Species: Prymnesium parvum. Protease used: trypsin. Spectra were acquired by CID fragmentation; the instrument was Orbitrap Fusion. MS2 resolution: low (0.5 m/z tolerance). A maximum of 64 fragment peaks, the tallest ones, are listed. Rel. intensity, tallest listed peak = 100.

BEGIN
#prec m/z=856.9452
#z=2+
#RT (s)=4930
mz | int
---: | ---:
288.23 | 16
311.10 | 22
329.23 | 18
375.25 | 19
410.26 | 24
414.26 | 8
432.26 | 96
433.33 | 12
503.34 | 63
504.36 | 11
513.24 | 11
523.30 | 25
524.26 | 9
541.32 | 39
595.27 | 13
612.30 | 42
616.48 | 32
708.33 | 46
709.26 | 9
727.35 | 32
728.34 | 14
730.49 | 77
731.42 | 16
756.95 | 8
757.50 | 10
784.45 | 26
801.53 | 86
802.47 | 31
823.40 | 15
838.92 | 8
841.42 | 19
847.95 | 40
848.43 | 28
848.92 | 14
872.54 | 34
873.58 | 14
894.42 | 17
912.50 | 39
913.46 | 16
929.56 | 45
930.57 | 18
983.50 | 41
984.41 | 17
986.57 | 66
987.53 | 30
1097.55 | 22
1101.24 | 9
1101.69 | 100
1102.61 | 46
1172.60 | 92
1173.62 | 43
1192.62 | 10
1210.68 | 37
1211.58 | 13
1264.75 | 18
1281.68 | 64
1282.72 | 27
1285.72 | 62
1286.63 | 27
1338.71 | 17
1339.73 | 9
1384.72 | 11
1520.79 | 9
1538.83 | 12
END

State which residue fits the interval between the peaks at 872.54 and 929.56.
A difference of 57.02 is observed; it matches glycine (G), residue mass 57.02.

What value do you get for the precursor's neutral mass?
By the relation M = (m/z − 1.00728) × 2, M is 1711.876 Da.

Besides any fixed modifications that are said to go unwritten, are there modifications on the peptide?
None to report.

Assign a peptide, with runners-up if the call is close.
EAQVLADGGAANLAGSLR - 99%

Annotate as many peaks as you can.
* 288.23 = y2
* 311.10 = b3-H2O
* 329.23 = b3
* 375.25 = y3
* 410.26 = b4-H2O
* 414.26 = y4-H2O
* 432.26 = y4
* 433.33 = y4 isotope
* 503.34 = y5
* 504.36 = y5 isotope
* 513.24 = a5
* 523.30 = b5-H2O
* 541.32 = b5
* 595.27 = b6-NH3
* 612.30 = b6
* 616.48 = y6
* 727.35 = b7
* 728.34 = b7 isotope
* 730.49 = y7
* 731.42 = y7 isotope
* 756.95 = y16++
* 784.45 = b8
* 801.53 = y8
* 802.47 = y8 isotope
* 823.40 = b9-H2O
* 841.42 = b9
* 847.95 = parent-H2O++
* 872.54 = y9
* 873.58 = y9 isotope
* 894.42 = b10-H2O
* 912.50 = b10
* 913.46 = b10 isotope
* 929.56 = y10
* 930.57 = y10 isotope
* 983.50 = b11
* 984.41 = b11 isotope
* 986.57 = y11
* 987.53 = y11 isotope
* 1097.55 = b12
* 1101.69 = y12
* 1102.61 = y12 isotope
* 1172.60 = y13
* 1173.62 = y13 isotope
* 1192.62 = b13-H2O
* 1210.68 = b13
* 1211.58 = b13 isotope
* 1264.75 = b14-NH3
* 1281.68 = b14
* 1282.72 = b14 isotope
* 1285.72 = y14
* 1286.63 = y14 isotope
* 1338.71 = b15
* 1339.73 = b15 isotope
* 1384.72 = y15
* 1520.79 = b17-H2O
* 1538.83 = b17

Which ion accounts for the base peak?
m/z 1101.69 represents y12, namely the last 12 residues (DGGAANLAGSLR), charge 1+.

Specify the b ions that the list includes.
b3, b5, b6, b7, b8, b9, b10, b11, b12, b13, b14, b15 and b17.